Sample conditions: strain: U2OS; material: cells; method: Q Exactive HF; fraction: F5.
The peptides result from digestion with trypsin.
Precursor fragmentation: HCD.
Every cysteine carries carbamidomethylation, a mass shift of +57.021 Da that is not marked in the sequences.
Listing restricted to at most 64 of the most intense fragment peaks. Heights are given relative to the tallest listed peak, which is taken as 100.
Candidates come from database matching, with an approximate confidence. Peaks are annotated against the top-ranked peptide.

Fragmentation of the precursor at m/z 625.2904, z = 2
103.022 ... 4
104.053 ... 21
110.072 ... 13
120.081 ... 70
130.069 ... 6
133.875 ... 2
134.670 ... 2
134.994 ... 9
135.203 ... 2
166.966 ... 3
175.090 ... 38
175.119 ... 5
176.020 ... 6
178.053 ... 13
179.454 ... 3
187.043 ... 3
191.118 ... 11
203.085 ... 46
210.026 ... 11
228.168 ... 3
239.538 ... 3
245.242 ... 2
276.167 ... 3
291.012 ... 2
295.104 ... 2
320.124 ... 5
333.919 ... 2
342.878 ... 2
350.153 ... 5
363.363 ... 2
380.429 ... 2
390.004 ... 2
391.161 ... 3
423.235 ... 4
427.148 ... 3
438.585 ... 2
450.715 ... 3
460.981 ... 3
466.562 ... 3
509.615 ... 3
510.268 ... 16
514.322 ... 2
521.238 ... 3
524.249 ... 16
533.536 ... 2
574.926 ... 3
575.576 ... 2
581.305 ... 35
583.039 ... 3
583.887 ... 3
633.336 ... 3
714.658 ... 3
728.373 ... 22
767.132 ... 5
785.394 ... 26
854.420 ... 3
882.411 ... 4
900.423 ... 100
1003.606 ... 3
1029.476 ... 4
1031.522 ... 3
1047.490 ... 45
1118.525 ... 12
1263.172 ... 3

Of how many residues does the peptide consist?
Length: 11 residues.

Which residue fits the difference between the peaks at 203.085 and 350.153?
The observed gap, 147.068, agrees with the residue mass of phenylalanine (F), 147.068.

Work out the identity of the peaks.
y1 +R at 175.119, y2 +T at 276.167, y3 +F at 423.235, y4 +S at 510.268, y5 +A at 581.305, y6 +F at 728.373, y7 +G at 785.394, y8 +N(+0.98) at 900.423, y8²⁺ at 450.715, y9 +F at 1047.490, y9²⁺ at 524.249, y10 +A at 1118.525, b2 +MA at 203.085, b3 +F at 350.153, y8-H2O at 882.411, y9-H2O at 1029.476, a2 at 175.090, internal FN(+0.98)G at 320.124, internal AFN(+0.98)G at 391.161, imm. M at 104.053, imm. F at 120.081

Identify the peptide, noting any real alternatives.
MAFN(+0.98)GFASFTR 99%

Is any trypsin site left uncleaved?
None present.

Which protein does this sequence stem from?
Zinc finger protein 57 (ZNF57, Q68EA5), residues 231 to 241.

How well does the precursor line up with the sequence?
+5.2 ppm, based on a calculated m/z of 625.2871.